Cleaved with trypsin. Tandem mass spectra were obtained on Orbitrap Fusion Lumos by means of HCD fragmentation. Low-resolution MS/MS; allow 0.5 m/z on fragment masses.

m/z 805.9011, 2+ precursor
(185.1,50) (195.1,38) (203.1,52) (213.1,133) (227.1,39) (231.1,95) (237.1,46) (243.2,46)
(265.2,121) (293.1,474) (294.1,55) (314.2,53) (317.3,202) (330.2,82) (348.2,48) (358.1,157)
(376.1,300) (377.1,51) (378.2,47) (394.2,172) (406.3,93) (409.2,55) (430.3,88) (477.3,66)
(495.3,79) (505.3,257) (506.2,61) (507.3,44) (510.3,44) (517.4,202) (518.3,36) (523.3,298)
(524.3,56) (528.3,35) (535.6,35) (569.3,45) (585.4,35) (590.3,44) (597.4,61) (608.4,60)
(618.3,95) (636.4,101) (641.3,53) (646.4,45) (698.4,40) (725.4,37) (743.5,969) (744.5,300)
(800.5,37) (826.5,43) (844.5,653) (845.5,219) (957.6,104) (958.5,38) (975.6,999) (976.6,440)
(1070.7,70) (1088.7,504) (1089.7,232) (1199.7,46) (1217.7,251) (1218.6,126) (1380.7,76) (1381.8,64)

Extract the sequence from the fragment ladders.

Neutral precursor mass: 1609.788 Da, from m/z 805.9011 at charge 2+.

Take water plus a proton (19.018) as the start and read the y series from the C-terminus:
y(n) 317.3: +298.3 = a gap, left open
y(n) 430.3: +113.0 = L/I
y(n) 517.4: +87.1 = S
y(n) 646.4: +129.0 = E
y(n) 743.5: +97.1 = P
y(n) 844.5: +101.0 = T
y(n) 975.6: +131.1 = M
y(n) 1088.7: +113.1 = L/I
y(n) 1217.7: +129.0 = E
y(n) 1380.7: +163.0 = Y
From: last y ion; to: whole peptide (MH+); difference: 230.1 = a gap that may be D + D, or E + T, or M + V (this step gives no order)

Stepping through the b ions from the N-terminus, beginning from a proton (1.007):
b2 231.1: +230.1 = a gap that may be D + D, or E + T, or M + V (this step gives no order)
b3 394.2: +163.1 = Y
b4 523.3: +129.1 = E
b5 636.4: +113.1 = L/I

These singly charged ions give only part of the sequence: [230.1 Da]YELMTPESL[298.3 Da]. Read L as L or I.

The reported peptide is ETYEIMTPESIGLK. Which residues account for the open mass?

230.1 = ET (calculated 230.090)
298.3 = GLK (calculated 298.200)
The peptide's calculated mass is 1609.791 Da.

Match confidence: 0.99
Fragment matches:
203.1  a2
213.1  b2-18
231.1  b2
243.2  y2-17
317.3  y3
376.1  b3-18
377.1  b3-18 13C
394.2  b3
430.3  y4
495.3  a4
505.3  b4-18
517.4  y5
518.3  y5 13C
523.3  b4
524.3  b4 13C
608.4  a5
618.3  b5-18
636.4  b5
646.4  y6
725.4  y7-18
743.5  y7
744.5  y7 13C
826.5  y8-18
844.5  y8
845.5  y8 13C
957.6  y9-18
975.6  y9
976.6  y9 13C
1070.7  y10-18
1088.7  y10
1089.7  y10 13C
1199.7  y11-18
1217.7  y11
1218.6  y11 13C
1380.7  y12
1381.8  y12 13C